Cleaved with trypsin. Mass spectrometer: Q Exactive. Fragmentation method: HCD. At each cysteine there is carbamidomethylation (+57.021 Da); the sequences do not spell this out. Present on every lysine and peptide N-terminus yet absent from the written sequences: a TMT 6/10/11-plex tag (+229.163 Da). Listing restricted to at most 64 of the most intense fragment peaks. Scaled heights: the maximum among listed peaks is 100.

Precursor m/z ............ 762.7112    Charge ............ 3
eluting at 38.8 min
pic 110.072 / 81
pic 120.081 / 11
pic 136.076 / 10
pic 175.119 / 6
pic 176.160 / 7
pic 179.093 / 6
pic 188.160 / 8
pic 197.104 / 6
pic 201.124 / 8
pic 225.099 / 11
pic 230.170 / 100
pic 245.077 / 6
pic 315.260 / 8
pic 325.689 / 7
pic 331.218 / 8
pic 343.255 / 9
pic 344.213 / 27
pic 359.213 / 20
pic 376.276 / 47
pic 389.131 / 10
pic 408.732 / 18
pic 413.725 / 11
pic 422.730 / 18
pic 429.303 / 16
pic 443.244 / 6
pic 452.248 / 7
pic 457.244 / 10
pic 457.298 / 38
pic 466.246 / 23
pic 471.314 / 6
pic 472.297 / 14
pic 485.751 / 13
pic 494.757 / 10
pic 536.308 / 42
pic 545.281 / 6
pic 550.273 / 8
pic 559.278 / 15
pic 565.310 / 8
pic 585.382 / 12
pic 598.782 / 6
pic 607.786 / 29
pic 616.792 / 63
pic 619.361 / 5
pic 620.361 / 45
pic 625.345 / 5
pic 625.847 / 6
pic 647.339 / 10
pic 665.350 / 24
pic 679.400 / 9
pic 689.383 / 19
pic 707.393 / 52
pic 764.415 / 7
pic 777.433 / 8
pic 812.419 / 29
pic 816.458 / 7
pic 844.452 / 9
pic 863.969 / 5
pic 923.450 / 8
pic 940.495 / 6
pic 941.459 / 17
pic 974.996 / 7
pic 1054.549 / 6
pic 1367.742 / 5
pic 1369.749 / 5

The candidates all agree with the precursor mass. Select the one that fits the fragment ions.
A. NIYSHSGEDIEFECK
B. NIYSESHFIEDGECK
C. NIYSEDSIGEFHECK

Answer: A, NIYSHSGEDIEFECK. Count the b and y ions that match: 16 for A, 8 for B and 7 for C.

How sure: secure, 99%
Peak assignments: imm(H) (110.072) | imm(F) (120.081) | imm(Y) (136.076) | internal SH-CO (197.104) | internal SH (225.099) | intact tag (230.170) | internal ED (245.077) | b1 (344.213) | y1 (376.276) | internal SGED (389.131) | b5-H2O^2+ (413.725) | b5^2+ (422.730) | a2 (429.303) | b6-H2O^2+ (457.244) | b2 (457.298) | b6^2+ (466.246) | b7-H2O^2+ (485.751) | b7^2+ (494.757) | y2 (536.308) | b8-H2O^2+ (550.273) | b8^2+ (559.278) | b9-H2O^2+ (607.786) | b9^2+ (616.792) | b3 (620.361) | y3-H2O (647.339) | y3 (665.350) | a4 (679.400) | b4-H2O (689.383) | b4 (707.393) | y4 (812.419) | a5 (816.458) | b5 (844.452) | y5-H2O (923.450) | y5 (941.459) | y6 (1054.549)